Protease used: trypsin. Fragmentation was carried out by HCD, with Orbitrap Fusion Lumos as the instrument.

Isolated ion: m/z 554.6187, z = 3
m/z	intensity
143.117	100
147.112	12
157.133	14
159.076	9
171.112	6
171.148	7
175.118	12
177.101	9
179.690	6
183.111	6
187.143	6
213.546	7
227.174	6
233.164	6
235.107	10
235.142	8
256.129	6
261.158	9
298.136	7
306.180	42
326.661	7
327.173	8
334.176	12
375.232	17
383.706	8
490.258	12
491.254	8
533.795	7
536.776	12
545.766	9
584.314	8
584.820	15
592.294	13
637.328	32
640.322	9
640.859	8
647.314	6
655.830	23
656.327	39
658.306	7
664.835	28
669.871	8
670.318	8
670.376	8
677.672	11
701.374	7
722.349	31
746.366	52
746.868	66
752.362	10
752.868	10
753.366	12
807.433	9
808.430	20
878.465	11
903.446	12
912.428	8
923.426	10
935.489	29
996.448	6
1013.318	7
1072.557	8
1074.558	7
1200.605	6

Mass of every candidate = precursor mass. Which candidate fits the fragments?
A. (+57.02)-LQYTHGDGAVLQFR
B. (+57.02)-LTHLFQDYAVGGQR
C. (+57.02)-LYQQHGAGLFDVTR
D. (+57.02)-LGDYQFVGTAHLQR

Best fit: C
b and y ions matched to peaks: 4 for A, 3 for B, 15 for C and 3 for D.

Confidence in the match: 85%
Assignments:
a1: 143.117
b1: 171.112
y1: 175.118
int LF-CO: 233.164
int LF: 261.158
a2: 306.180
b2: 334.176
y3: 375.232
y4: 490.258
y10++: 536.776
y11-NH3++: 592.294
y5: 637.328
y12-H2O++: 655.830
y12-NH3++: 656.327
y12++: 664.835
y13++: 746.366
y13++ 13C: 746.868
y7: 807.433
y8: 878.465
b8: 912.428
y9: 935.489
y10: 1072.557
y11: 1200.605